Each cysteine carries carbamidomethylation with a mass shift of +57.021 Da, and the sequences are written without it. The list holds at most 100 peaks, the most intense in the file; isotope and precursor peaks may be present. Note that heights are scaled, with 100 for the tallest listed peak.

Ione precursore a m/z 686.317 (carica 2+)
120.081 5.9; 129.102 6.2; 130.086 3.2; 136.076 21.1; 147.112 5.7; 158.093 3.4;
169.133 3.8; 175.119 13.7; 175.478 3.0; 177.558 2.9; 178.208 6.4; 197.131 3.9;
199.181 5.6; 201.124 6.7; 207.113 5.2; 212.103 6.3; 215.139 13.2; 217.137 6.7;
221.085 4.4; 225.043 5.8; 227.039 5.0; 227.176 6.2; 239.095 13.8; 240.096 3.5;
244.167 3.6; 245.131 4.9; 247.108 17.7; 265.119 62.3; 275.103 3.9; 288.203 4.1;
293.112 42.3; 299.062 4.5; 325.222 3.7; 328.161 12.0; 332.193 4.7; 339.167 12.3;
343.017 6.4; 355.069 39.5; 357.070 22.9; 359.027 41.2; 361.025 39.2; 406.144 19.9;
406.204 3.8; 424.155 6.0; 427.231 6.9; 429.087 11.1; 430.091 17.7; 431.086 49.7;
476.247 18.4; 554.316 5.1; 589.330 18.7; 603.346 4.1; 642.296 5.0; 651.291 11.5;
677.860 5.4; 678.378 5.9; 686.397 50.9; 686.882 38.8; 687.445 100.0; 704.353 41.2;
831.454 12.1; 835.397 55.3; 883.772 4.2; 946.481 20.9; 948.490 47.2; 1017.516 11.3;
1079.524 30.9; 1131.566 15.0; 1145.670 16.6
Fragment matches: [(129.102, "y1-H2O"), (130.086, "y1-NH3"), (136.076, "Imm-Y"), (147.112, "y1"), (217.137, "int ML-CO"), (245.131, "int ML"), (265.119, "a2"), (275.103, "b2-H2O"), (293.112, "b2"), (332.193, "y3"), (406.144, "b3-H2O"), (424.155, "b3"), (476.247, "y5"), (589.330, "y6"), (704.353, "y7"), (835.397, "y8"), (948.490, "y9"), (1079.524, "y10")]
Proposed sequence: EYMLMDLGSANK (confidence 99%)
Modifications: none
Formula: C58H94N14O20S2
Monoisotopic mass: 1370.6210 Da
Bonds covered: 8 of 11
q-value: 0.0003
Protein: Mediator of DNA damage checkpoint protein 1 (LOC113503656, A0A7E5WL66)
Protein positions: 75-86
Taxon: Trichoplusia ni
Observed mass: 1370.619 Da
Residues whose order the peaks leave open: E1-Y2, G8-S9, A10-N11

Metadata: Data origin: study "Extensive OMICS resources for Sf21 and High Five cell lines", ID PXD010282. Species in the dataset: Spodoptera frugiperda and Trichoplusia ni. Protease for the digest: trypsin. Charge deconvolution was applied to those fragments whose charge was readable.